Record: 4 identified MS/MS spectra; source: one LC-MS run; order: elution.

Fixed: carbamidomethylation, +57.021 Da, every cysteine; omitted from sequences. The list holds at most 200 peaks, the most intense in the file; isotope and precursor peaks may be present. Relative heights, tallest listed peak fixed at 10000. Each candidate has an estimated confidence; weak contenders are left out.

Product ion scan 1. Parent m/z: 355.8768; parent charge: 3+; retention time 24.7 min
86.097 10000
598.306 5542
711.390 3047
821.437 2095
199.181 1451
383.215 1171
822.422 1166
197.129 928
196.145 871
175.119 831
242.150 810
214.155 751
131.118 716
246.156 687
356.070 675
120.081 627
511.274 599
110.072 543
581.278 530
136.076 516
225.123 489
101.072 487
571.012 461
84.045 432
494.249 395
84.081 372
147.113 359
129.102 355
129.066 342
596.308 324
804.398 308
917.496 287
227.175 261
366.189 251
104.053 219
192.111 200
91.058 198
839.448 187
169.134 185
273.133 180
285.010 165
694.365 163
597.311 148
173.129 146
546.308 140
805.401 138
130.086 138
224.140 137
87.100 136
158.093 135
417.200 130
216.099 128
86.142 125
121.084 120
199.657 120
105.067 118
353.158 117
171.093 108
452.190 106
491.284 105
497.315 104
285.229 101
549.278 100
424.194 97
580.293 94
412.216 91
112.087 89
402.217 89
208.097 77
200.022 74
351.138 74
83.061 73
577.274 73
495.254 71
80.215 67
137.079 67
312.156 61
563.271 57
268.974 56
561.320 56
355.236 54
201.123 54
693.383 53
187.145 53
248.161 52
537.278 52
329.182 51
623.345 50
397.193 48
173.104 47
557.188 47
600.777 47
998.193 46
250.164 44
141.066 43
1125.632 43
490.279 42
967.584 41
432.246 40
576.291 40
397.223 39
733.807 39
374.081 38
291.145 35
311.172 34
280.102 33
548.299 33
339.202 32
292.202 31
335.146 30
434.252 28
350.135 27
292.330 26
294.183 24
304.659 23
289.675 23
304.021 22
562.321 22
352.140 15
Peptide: ILQISQHAR (99%)
Formula: C46H80N16O13 | Precursor error: -0.5 ppm | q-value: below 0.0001
Fragment annotation:
mz,ion
86.10,imm L/I
598.31,y5
711.39,y6
821.44,y7-H2O
199.18,a2
383.22,y3
822.42,y7-NH3
175.12,y1
242.15,int LQ
214.16,int LQ-CO
246.16,y2
511.27,y4
110.07,imm H
581.28,y5-NH3
101.07,imm Q
84.05,imm Q-NH3
494.25,y4-NH3
227.18,b2
366.19,y3-NH3
192.11,y3++
839.45,y7
694.37,y6-NH3
173.13,int IS-CO
87.10,imm L/I 13C
158.09,y1-NH3
216.10,int SQ
353.16,int SQH
424.19,int SQHA
580.29,y5-H2O
112.09,imm R-NH3
495.25,y4-NH3 13C
355.24,int LQI
201.12,int IS
693.38,y6-H2O
329.18,int QIS
291.15,y5-NH3++
311.17,int QIS-H2O
335.15,int SQH-H2O

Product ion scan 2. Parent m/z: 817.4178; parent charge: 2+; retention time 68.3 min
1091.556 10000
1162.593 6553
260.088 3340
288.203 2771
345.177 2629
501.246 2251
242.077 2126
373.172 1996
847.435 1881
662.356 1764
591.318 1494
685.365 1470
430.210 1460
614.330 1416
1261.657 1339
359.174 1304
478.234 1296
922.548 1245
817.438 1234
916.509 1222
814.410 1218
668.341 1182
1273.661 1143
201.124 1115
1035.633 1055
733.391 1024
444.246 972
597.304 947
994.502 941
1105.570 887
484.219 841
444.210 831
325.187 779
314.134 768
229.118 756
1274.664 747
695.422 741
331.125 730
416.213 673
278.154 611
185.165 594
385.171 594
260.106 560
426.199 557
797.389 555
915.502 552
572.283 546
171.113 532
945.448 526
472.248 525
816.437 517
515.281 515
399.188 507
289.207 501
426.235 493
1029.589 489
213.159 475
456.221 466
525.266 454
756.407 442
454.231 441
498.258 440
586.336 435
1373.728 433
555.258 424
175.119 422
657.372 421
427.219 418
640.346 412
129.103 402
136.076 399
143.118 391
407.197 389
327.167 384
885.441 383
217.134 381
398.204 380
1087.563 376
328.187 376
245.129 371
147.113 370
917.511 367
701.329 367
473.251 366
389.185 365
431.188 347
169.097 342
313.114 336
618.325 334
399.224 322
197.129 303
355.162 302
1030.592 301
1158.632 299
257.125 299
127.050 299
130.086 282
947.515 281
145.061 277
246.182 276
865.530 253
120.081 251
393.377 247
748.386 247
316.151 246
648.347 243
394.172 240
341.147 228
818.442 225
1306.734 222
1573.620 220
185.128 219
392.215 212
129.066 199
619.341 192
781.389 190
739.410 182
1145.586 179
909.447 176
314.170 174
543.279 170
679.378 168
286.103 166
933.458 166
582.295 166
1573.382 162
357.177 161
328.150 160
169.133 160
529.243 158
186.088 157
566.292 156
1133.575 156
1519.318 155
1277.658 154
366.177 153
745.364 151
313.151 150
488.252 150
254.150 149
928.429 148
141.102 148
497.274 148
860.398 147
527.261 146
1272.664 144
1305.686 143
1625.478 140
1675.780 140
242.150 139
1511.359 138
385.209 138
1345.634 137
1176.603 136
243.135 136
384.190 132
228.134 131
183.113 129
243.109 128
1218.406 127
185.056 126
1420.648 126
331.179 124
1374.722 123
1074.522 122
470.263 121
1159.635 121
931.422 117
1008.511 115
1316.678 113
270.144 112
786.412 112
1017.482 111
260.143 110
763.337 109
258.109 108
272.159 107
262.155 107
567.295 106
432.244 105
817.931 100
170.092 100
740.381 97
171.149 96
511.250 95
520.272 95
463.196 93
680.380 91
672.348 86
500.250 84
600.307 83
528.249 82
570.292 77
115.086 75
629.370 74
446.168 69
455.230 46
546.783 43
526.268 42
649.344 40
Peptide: GSDLVAPFNAALAEMK (99%)
Formula: C72H116N18O23S | Precursor error: +1.8 ppm | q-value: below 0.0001
Fragment annotation:
mz,ion
1091.56,y10
1162.59,y11
260.09,b3
345.18,a4
501.25,int PFNAA
242.08,b3-H2O
373.17,b4
847.44,y8
662.36,y6
591.32,y5
430.21,int APFN
614.33,int PFNAAL
1261.66,y12
359.17,int PFN
478.23,y4
201.12,int DL-CO
733.39,y7
994.50,y9
229.12,int DL
278.15,y2
185.17,int LV-CO
515.28,a6
213.16,int LV
525.27,b6-H2O
454.23,b5-H2O
129.10,y1-H2O
407.20,y3
217.13,int PF-CO
328.19,int DLV
245.13,int PF
147.11,y1
389.19,y3-H2O
169.10,int AP
399.22,int DLVA
355.16,b4-H2O
257.13,int NAA
127.05,b2-H2O
130.09,y1-NH3
145.06,b2
120.08,imm F
316.15,int SDL
185.13,int AL
314.17,int LAE
543.28,b6
186.09,int NA
141.10,int AP-CO
385.21,int ALAE
1074.52,y10-NH3
260.14,y2-H2O
455.23,b5-H2O 13C
526.27,b6-H2O 13C
Another precursor seems to contribute: GITAADAYGNQITAPVQYWADVK (3+, m/z 818.08): b2 171.11, y2 246.18, b3 272.16, y4 432.24, y5 618.33, y6 781.39, y7 909.45, y8 1008.51, y9 1105.57, y10 1176.60, y11 1277.66

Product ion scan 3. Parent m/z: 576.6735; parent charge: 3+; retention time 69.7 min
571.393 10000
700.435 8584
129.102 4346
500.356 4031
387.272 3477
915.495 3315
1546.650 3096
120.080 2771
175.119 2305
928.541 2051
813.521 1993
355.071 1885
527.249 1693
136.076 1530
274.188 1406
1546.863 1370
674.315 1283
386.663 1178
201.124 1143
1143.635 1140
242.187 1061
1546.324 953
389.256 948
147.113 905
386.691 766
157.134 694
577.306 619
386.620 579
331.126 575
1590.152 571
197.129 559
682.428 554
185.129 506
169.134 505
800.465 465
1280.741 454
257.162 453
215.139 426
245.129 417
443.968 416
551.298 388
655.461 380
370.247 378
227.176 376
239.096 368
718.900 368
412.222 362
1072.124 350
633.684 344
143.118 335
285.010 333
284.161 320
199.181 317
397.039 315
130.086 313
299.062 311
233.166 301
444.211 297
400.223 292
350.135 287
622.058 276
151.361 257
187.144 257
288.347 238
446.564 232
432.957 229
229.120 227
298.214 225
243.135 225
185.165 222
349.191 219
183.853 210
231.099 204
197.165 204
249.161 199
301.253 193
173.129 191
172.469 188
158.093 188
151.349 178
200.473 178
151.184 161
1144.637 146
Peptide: LKFPVSGADLEAILVR (98%)
Formula: C80H134N20O22 | Precursor error: +0.3 ppm | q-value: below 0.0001
Fragment annotation:
mz,ion
571.39,y5
700.44,y6
500.36,y4
387.27,y3
915.50,b9
120.08,imm F
175.12,y1
928.54,y8
813.52,y7
527.25,int PVSGAD
274.19,y2
201.12,int DL-CO
1143.64,y11
242.19,b2
389.26,b3
157.13,int AI-CO
331.13,int SGAD
197.13,int PV
682.43,y6-H2O
185.13,int AI
169.13,int PV-CO
800.47,b8
257.16,y2-NH3
215.14,int LE-CO
245.13,int FP
370.25,y3-NH3
227.18,int IL
412.22,int PVSGA
284.16,int PVS
199.18,int IL-CO
229.12,int DL
298.21,int AIL
243.14,int LE
158.09,y1-NH3
1144.64,y11 13C

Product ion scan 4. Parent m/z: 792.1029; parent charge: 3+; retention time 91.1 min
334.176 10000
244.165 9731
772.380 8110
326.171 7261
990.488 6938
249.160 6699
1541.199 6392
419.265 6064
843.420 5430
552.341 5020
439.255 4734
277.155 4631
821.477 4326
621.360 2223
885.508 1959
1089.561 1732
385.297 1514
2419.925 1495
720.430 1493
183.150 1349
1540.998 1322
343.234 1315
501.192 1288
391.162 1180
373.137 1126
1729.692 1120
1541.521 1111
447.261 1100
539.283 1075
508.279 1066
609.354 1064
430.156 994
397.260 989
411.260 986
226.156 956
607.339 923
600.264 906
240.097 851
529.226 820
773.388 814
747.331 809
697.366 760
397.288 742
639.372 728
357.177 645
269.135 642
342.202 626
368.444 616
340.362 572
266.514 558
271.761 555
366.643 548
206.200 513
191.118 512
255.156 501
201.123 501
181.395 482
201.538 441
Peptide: YLGIPIDLLSVTVFAGDEQVPK (90%)
Formula: C111H176N24O33 | Precursor error: +1.6 ppm | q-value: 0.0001
Fragment annotation:
mz,ion
334.18,b3
244.17,y2
772.38,y7
326.17,int PID
990.49,y9
249.16,a2
419.27,a4
843.42,y8
552.34,int PIDLL
439.26,int IPID
277.16,b2
885.51,b8
1089.56,y10
343.23,y3
391.16,int FAGD
373.14,int DEQ
447.26,b4
430.16,int GDEQ
226.16,y2-H2O
773.39,y7 13C
639.37,int PIDLLS
357.18,int EQV
342.20,int IDL
201.12,int LS

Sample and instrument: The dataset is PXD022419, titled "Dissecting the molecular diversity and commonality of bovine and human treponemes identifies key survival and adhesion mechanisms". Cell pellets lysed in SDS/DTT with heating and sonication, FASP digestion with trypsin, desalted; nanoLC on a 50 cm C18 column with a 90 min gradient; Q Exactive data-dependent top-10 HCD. Sample details: organism: Treponema phagedenis; material: cell pellet. Digestion enzyme: trypsin. These spectra were measured on Q Exactive.